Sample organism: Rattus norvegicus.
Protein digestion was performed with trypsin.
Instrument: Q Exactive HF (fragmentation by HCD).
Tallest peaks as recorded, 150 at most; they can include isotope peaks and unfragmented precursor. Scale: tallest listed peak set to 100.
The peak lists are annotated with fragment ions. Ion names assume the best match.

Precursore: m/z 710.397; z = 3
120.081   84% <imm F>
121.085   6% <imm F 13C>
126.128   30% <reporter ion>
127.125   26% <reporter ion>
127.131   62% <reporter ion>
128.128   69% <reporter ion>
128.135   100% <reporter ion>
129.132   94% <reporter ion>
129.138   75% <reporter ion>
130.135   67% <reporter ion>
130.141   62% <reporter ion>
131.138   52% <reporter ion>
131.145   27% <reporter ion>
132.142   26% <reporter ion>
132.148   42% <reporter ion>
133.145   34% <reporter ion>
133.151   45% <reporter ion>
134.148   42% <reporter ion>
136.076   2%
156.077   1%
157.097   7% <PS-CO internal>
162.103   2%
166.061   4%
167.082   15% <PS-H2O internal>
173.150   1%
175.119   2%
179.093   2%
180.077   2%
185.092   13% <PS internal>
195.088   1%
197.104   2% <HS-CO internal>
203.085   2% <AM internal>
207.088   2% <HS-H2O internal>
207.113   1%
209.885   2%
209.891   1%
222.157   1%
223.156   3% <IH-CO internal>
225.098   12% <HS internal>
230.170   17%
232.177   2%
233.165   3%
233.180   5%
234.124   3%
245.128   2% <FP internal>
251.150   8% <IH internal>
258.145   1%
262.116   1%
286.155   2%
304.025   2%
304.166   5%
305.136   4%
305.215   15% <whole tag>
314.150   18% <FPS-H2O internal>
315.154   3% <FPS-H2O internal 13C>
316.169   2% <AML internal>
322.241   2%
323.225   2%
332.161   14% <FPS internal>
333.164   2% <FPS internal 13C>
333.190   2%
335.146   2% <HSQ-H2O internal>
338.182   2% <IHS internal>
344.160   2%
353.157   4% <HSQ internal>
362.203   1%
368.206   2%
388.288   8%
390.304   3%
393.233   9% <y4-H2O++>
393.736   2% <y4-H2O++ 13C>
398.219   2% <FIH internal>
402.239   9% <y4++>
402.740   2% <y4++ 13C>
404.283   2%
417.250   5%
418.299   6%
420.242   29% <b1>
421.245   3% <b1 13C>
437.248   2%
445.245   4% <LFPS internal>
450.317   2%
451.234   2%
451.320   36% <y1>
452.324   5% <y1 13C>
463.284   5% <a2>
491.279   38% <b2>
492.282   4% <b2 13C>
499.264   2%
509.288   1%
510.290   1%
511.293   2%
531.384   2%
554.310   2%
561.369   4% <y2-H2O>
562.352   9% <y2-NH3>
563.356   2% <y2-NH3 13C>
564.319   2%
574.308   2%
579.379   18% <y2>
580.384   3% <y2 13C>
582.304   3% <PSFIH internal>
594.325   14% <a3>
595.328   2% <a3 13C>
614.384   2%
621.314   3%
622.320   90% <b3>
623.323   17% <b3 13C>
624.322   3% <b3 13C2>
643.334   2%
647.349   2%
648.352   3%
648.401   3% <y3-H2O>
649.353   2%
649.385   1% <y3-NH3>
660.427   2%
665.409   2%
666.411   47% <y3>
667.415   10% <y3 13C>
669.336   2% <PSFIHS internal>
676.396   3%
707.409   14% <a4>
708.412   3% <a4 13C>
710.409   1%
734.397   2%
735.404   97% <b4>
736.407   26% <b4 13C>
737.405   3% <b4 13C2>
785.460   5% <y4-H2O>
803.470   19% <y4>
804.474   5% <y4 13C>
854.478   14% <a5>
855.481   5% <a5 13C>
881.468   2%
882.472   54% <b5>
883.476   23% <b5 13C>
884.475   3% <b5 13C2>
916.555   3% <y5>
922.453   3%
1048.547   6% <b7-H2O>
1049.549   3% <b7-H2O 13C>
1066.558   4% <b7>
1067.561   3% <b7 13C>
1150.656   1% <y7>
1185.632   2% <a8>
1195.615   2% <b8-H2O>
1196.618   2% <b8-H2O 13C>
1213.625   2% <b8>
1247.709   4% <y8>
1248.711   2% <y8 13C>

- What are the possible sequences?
  (+304.21)-DAMLFPSFIHSQK(+304.21) (secure)